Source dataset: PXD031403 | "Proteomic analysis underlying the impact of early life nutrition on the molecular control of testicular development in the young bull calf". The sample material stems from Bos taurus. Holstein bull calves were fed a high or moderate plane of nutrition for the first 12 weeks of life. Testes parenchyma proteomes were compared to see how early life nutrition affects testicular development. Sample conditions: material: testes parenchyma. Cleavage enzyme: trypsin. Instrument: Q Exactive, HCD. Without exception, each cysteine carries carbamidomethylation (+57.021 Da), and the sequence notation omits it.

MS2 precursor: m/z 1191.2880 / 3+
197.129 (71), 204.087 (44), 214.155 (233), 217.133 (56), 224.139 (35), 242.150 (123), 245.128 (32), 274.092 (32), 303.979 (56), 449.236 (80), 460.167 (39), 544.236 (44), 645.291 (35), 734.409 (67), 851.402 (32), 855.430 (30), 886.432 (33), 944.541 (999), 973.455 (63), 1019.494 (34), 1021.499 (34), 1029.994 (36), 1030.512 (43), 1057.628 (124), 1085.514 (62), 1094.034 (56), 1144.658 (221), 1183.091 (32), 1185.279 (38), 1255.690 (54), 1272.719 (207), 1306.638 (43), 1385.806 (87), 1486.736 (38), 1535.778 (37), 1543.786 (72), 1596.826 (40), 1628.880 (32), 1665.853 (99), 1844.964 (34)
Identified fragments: 449.236 -> y5; 734.409 -> y8 +TAI; 944.541 -> y10 +PI; 1057.628 -> y11 +I; 1144.658 -> y12 +S; 1272.719 -> y13 +Q; 1385.806 -> y14 +I; 1628.880 -> y16 +NE; 1844.964 -> y18 +SE; 1543.786 -> y30 2+; 1665.853 -> y32 2+ +PF; 242.150 -> b2 +QI; 886.432 -> b8; 1094.034 -> b20 2+; 1255.690 -> y13-NH3; 224.139 -> b2-H2O; 1085.514 -> b20-NH3 2+; 1596.826 -> b30-H2O 2+; 214.155 -> a2; 1185.279 -> precursor-H2O 3+; 217.133 -> int(PF-CO); 245.128 -> int(PF); 460.167 -> int(SENE); 645.291 -> int(PFPSDT)
ID: QIPFPSDTPLKTDSTVSENEIQSIPITAISSGAK
Estimated confidence: 90%
Modifications: none
Molecular formula: C156H255N39O56
Calculated monoisotopic mass: 3570.8305 Da
Backbone bonds with an ion: 12 of 33
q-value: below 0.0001
Precursor neutral mass: 3570.842 Da